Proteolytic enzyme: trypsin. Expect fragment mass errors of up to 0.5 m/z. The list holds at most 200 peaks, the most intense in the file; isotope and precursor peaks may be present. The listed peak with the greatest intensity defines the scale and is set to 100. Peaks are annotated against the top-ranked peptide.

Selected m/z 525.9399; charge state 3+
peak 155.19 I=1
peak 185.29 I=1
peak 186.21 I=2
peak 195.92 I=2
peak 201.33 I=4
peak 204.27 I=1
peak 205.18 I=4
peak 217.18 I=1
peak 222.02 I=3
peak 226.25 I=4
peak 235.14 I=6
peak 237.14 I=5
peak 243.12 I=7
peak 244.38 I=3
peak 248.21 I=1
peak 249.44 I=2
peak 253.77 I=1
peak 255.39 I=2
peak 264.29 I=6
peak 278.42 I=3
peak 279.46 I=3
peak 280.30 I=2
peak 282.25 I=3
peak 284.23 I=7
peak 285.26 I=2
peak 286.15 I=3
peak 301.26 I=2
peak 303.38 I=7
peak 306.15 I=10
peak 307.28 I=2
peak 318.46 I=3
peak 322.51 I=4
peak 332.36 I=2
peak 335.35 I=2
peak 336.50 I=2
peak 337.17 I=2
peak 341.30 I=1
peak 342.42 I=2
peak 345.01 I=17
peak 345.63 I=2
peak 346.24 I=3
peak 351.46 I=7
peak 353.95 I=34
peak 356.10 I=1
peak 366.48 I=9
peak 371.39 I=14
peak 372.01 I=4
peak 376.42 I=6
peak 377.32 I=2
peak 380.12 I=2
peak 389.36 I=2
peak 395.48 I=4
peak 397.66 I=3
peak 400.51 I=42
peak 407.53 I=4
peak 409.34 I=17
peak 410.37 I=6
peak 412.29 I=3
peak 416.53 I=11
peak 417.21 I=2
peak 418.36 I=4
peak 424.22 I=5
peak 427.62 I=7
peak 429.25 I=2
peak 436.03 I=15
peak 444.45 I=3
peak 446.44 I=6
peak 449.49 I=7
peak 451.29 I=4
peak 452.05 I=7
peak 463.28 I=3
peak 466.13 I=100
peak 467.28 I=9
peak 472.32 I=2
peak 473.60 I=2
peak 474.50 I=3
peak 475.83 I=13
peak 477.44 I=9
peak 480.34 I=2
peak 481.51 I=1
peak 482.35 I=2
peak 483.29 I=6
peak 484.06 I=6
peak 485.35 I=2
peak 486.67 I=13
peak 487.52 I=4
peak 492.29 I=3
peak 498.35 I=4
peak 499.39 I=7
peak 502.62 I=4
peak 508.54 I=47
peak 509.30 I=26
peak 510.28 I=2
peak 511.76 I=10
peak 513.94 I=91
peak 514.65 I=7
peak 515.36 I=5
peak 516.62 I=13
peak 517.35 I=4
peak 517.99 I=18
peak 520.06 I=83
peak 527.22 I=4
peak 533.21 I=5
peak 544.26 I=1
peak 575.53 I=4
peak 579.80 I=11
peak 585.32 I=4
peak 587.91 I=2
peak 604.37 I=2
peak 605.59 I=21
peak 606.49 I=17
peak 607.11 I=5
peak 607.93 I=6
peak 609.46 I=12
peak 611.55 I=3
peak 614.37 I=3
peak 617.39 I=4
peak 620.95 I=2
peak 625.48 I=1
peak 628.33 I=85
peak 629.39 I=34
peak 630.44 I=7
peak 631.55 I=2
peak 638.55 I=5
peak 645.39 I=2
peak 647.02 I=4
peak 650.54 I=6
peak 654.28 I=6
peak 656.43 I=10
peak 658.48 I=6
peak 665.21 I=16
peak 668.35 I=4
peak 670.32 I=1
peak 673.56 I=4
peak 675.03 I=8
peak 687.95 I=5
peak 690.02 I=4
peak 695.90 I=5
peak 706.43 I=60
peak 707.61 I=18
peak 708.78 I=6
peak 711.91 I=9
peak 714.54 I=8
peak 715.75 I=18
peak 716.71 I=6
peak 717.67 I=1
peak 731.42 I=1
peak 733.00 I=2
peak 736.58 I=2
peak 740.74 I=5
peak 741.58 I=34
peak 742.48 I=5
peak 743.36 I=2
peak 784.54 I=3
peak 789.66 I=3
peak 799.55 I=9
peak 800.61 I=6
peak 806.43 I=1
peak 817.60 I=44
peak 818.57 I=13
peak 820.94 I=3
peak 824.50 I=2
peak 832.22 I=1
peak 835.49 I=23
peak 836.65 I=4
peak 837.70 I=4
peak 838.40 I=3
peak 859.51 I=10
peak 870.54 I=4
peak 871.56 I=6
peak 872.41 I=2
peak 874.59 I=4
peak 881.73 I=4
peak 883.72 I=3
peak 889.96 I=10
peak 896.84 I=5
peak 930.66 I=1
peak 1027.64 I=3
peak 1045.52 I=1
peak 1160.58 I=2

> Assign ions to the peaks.
345.01 = y6-H2O²⁺ | 353.95 = y6²⁺ | 371.39 = b6²⁺ | 400.51 = b3 | 436.03 = b7²⁺ | 466.13 = y8-H2O²⁺ | 477.44 = b8-H2O²⁺ | 486.67 = b8²⁺ | 508.54 = y4 | 520.06 = prec-H2O³⁺ | 605.59 = y5 | 628.33 = b5 | 629.39 = b5 iso1 | 665.21 = b11²⁺ | 706.43 = y6 | 707.61 = y6 iso1 | 715.75 = b12²⁺ | 741.58 = b6 | 742.48 = b6 iso1 | 835.49 = y7 | 836.65 = y7 iso1 | 870.54 = b7

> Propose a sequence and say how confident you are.
HDFLDIETPFLTK [very high, 98%]

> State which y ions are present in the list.
y4, y5, y6 and y7.

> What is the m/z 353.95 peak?
Peak m/z 353.95 -> y6²⁺: the last 6 residues (TPFLTK), charge 2+.